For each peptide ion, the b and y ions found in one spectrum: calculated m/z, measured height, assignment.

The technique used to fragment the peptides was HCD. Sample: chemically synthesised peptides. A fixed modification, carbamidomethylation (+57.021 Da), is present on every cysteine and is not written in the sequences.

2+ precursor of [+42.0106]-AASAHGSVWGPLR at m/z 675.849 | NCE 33
peak 175.119 / 30 (y1),
peak 185.092 / 26 (b2),
peak 272.124 / 17 (b3),
peak 343.161 / 7 (b4),
peak 385.256 / 8 (y3),
peak 442.277 / 23 (y4),
peak 480.220 / 19 (b5),
peak 504.772 / 60 (y9²⁺),
peak 537.242 / 10 (b6),
peak 540.291 / 14 (y10²⁺),
peak 583.807 / 8 (y11²⁺),
peak 619.325 / 9 (y12²⁺),
peak 624.274 / 11 (b7),
peak 628.357 / 25 (y5),
peak 723.342 / 7 (b8),
peak 727.425 / 11 (y6),
peak 814.457 / 20 (y7),
peak 871.478 / 100 (y8),
peak 909.421 / 5 (b9),
peak 966.443 / 5 (b10),
peak 1008.537 / 36 (y9),
peak 1079.574 / 13 (y10),
peak 1166.607 / 4 (y11)

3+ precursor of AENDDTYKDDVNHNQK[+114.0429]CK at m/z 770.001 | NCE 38
peak 147.113 / 37 (y1),
peak 201.087 / 100 (b2),
peak 307.143 / 96 (y2),
peak 464.725 / 23 (y6²⁺),
peak 549.281 / 56 (y3),
peak 571.280 / 23 (y8²⁺),
peak 628.794 / 22 (y9²⁺),
peak 677.340 / 34 (y4),
peak 686.307 / 27 (y10²⁺),
peak 750.355 / 54 (y11²⁺),
peak 791.383 / 93 (y5),
peak 831.886 / 32 (y12²⁺),
peak 928.442 / 60 (y6),
peak 997.437 / 28 (y15²⁺),
peak 1042.485 / 39 (y7),
peak 1054.458 / 20 (y16²⁺),
peak 1371.607 / 25 (y10)

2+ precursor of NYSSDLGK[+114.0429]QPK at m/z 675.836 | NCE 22
peak 244.166 / 34 (y2),
peak 278.114 / 50 (b2),
peak 365.146 / 9 (b3),
peak 372.224 / 9 (y3),
peak 537.283 / 24 (y9²⁺),
peak 567.205 / 11 (b5),
peak 614.362 / 5 (y4),
peak 618.815 / 31 (y10²⁺),
peak 671.383 / 39 (y5),
peak 680.289 / 9 (b6),
peak 784.468 / 16 (y6),
peak 899.495 / 18 (y7),
peak 979.448 / 7 (b8),
peak 986.527 / 38 (y8),
peak 1073.559 / 100 (y9),
peak 1107.506 / 22 (b9)